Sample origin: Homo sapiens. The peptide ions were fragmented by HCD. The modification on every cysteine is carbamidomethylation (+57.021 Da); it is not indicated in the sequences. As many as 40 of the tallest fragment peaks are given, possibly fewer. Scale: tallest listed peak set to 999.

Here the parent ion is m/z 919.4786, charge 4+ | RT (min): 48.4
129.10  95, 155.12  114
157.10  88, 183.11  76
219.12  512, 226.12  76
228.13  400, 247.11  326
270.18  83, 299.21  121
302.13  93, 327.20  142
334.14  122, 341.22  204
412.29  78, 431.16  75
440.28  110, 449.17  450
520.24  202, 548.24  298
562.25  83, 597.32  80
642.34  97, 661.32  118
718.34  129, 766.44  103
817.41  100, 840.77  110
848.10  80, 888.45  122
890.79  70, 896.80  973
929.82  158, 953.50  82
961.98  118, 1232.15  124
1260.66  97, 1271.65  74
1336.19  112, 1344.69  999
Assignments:
961.98 y16^2
1232.15 y21^2
1260.66 y22^2
840.77 y22^3
1344.69 y24^2
896.80 y24^3
929.82 y25^3
953.50 y26^3
247.11 b2
334.14 b3
449.17 b4
548.24 b5
661.32 b6
718.34 b7
817.41 b8
888.45 b9
129.10 y1-H2O
1336.19 y24-NH3^2
183.11 b2-CH4SO
431.16 b4-H2O
597.32 b6-CH4SO
219.12 a2
520.24 a5
157.10 internal-GV
226.12 internal-PAG
228.13 internal-GVA
270.18 internal-VLG
302.13 internal-VSD
327.20 internal-TKP
341.22 internal-LGVA
ID: M[Oxidation]VSDVLGVAVPAGPLTTKPDYAGHQLQQIMEHKK
Certainty: 0.90
PTMs: oxidation on M1 | Chemical formula: C162H264N44O49S2 | Monoisotopic mass: 3673.8960 Da | Error: -2.9 ppm | Share of listed intensity explained: 88% | Bonds covered: 12 of 33 | Protein: Snurportin-1 (SNUPN, O95149) | Position in protein: 281-314 | Measured neutral mass: 3673.885 Da | Residues whose order the peaks leave open: M1-V2, P11-A12, P14-K18, P19-K34